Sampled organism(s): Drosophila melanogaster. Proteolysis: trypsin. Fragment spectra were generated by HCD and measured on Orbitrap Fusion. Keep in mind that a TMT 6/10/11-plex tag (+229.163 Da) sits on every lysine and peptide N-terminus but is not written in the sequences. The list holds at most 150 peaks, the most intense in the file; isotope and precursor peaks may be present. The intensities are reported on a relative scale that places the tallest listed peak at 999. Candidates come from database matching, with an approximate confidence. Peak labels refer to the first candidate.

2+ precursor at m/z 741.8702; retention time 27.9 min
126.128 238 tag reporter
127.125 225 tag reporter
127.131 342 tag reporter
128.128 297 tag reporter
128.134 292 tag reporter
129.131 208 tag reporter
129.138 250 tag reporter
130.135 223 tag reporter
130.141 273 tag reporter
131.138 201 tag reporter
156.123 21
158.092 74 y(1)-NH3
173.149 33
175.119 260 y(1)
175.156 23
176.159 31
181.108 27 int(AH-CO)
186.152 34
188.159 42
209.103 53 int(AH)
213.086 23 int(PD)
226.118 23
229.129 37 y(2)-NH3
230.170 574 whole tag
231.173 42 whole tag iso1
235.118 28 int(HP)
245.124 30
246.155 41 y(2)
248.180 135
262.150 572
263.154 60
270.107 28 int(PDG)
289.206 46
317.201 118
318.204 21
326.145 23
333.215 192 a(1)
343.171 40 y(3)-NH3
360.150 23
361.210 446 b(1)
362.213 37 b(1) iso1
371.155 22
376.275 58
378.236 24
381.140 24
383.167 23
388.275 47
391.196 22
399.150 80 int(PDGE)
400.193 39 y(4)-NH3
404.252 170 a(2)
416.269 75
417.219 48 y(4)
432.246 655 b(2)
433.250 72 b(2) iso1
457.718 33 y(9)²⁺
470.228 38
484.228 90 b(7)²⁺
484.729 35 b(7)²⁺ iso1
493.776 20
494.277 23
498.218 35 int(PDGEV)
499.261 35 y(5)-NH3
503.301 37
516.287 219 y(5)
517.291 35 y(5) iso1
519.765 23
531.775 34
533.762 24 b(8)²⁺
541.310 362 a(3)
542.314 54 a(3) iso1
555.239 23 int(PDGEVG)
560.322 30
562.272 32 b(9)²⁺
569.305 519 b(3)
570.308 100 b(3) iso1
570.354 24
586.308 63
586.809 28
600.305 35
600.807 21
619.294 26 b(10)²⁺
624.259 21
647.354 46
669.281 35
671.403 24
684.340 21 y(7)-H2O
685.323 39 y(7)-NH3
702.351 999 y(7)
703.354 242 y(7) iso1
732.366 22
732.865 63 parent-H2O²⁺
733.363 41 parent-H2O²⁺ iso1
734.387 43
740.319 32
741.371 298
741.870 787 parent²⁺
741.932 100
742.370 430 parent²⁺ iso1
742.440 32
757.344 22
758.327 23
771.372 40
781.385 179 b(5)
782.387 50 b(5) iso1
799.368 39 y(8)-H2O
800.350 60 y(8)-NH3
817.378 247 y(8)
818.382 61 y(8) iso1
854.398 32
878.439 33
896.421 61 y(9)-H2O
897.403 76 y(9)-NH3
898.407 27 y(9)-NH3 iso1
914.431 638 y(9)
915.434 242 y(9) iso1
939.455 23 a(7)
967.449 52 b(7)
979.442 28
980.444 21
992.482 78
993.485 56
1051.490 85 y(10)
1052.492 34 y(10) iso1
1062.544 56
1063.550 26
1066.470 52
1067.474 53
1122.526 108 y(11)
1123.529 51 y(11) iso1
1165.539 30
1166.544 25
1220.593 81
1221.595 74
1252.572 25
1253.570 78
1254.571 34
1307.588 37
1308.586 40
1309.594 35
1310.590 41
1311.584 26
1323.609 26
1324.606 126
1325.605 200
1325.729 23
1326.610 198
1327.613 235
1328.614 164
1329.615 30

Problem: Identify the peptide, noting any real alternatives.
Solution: MAHPDGEVGNAR 99%

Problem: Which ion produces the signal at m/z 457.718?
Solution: At m/z 457.718 the ion is y(9)²⁺, which denotes the last 9 residues (PDGEVGNAR), charge 2+.

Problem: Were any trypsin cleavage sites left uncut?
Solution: No.